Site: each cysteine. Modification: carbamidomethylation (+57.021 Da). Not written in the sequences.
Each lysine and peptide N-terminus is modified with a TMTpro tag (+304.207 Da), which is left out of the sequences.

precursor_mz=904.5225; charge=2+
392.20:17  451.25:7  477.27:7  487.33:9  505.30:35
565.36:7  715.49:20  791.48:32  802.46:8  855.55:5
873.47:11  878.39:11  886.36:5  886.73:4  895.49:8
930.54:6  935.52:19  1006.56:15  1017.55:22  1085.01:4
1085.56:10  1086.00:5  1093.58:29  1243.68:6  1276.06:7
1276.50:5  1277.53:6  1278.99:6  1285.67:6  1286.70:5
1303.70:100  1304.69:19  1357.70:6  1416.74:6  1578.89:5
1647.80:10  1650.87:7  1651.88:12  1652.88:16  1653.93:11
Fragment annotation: 451.25 (y1 +K); 565.36 (y2 +N); 791.48 (y4 +PE); 878.39 (y5 +S); 935.52 (y6 +G); 1006.56 (y7 +A); 1093.58 (y8 +S); 1303.70 (y10 +PI); 1416.74 (y11 +I); 392.20 (b1 +S); 505.30 (b2 +I); 715.49 (b4 +PI); 802.46 (b5 +S); 873.47 (b6 +A); 930.54 (b7 +G); 1017.55 (b8 +S); 1243.68 (b10 +PE); 1357.70 (b11 +N); 1285.67 (y10-H2O); 487.33 (b2-H2O); 855.55 (b6-H2O); 477.27 (a2); 895.49 (precursor-H2O++); 1304.69 (y10 13C)
Match: SIPISAGSPENK (confidence 0.99)
Elemental formula: C67[13C]14H136N16[15N]4O25; Mass error: -1.8 ppm; Intensity explained: 78%; Bonds covered: 9 of 11; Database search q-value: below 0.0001; Observed mass: 1807.030 Da

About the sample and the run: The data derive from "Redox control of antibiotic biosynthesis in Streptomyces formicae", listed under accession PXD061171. The sample was prepared from Streptomyces formicae. The sample: material: whole-cell biomass; medium: SFM agar; time: 5 days growth. The enzyme used for digestion was trypsin. Setup: Orbitrap Eclipse, CID. The fragment scans are low resolution (about ±0.5 m/z).